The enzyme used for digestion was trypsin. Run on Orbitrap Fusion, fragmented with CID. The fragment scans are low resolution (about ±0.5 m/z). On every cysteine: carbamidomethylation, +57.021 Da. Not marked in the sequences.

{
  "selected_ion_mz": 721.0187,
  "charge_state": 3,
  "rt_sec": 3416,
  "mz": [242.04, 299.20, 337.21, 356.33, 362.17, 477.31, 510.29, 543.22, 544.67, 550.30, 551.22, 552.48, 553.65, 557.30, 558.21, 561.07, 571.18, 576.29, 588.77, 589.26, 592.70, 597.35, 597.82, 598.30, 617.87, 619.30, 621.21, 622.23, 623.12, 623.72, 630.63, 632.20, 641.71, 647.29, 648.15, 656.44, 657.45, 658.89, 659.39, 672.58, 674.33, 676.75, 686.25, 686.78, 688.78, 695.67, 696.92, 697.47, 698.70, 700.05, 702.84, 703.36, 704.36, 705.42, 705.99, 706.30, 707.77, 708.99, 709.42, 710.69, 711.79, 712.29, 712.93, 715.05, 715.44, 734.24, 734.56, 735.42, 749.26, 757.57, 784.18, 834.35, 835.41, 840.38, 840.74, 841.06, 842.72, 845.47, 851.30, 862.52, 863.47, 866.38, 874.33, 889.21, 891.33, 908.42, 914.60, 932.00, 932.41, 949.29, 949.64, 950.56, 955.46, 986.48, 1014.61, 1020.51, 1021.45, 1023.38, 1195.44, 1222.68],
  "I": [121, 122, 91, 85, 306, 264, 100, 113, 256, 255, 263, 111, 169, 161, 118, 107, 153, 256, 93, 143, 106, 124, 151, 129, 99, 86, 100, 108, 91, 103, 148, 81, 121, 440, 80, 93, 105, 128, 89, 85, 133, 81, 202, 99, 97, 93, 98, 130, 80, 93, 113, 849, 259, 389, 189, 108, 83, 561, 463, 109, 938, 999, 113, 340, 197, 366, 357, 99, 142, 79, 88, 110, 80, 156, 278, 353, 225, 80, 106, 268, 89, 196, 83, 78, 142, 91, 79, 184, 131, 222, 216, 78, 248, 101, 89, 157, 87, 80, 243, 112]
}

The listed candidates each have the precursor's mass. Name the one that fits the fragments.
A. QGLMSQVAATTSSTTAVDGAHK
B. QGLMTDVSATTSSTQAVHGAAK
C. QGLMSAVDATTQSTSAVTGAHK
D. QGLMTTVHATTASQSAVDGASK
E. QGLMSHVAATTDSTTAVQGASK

Best fit: D

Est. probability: 99%
Fragment matches: 299.20: b(3); 362.17: y(4); 477.31: y(5); 571.18: b(11)++; 576.29: y(6); 632.20: b(6); 647.29: y(7); 648.15: y(7) 13C; 705.42: b(14)-H2O++; 734.24: y(8); 862.52: y(9); 863.47: y(9) 13C; 866.38: y(18)++; 932.00: y(19)++; 949.29: y(10); 1020.51: y(11); 1021.45: y(11) 13C; 1222.68: y(13)